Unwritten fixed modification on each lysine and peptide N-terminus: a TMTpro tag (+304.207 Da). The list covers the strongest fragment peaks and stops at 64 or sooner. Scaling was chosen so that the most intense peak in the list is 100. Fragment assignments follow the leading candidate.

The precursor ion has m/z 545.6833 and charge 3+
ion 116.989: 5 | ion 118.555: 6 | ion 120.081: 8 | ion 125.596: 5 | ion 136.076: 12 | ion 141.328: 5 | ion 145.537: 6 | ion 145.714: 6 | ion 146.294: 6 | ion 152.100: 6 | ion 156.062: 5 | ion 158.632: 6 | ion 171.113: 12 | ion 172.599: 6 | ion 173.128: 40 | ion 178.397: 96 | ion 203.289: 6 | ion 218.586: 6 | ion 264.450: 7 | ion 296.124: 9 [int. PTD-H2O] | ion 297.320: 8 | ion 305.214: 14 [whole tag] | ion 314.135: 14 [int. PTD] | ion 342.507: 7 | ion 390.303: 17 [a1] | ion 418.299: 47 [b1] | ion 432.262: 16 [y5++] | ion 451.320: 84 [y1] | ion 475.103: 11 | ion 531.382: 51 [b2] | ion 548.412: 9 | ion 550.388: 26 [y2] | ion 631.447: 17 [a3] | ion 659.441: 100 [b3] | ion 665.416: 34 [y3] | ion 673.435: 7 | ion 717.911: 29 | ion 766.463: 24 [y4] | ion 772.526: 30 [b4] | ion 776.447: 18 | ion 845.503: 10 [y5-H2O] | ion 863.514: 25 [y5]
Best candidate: ILQLPTDVK
Estimated probability: 99%
Other contenders: none
Modified residues: only the fixed ones
Formula: C63[13C]14H133N13[15N]4O20
Monoisotopic mass: 1634.0264 Da
Error: +1.0 ppm
Share of listed intensity explained: 61%
Source protein: Nonsense-mediated mRNA decay protein 2 (NMD2, P38798)
Residues: 1052-1060
Organism: Saccharomyces cerevisiae
Observed mass: 1634.028 Da
Residues whose order the peaks leave open: none

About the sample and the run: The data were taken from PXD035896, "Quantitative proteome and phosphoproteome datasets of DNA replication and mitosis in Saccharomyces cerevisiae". The material is from Saccharomyces cerevisiae. Sample details: strain: W303; material: cells; genotype: wild type; medium: YEPD (yeast extract, peptone, glucose); method: TMT isobaric labelling. For digestion, trypsin was used. Tandem mass spectra were obtained by HCD.